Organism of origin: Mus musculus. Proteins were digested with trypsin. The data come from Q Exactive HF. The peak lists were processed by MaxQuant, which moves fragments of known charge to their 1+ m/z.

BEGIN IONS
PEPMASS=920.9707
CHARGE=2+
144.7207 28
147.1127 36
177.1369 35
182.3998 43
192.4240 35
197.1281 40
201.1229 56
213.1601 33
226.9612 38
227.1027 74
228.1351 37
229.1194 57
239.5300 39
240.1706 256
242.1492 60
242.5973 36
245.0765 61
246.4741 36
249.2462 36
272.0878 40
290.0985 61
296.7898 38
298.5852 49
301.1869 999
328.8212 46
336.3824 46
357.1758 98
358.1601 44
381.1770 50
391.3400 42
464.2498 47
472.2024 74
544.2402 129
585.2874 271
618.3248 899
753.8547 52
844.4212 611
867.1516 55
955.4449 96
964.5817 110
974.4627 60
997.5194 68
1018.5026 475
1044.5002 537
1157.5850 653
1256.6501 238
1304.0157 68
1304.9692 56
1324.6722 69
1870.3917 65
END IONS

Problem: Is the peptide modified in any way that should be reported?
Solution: Negative.

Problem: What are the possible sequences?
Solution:
1. GAVEDLVLAEPEPGYPGK | 0.99

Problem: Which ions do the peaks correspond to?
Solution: 301.1869 y3 | 618.3248 y6 | 1157.5850 y11 | 844.4212 y8 | 1044.5002 y10 | 585.2874 b6 | 1256.6501 y12 | 544.2402 int PEPGY | 357.1758 b4 | 955.4449 y9-18 | 472.2024 b5 | 227.1027 int EP | 997.5194 b10 | 245.0765 int ED | 229.1194 int VE | 201.1229 int VE-28 | 381.1770 int PEPG | 464.2498 y4 | 358.1601 int EDL | 228.1351 b3 | 147.1127 y1 | 213.1601 int LV

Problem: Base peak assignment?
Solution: m/z 301.1869, ion y3, the last 3 residues (PGK), charge 1+.

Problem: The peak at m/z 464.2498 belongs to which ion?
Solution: Identity of m/z 464.2498: y4 - the last 4 residues (YPGK), charge 1+.

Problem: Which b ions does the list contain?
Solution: b3, b4, b5, b6 and b10.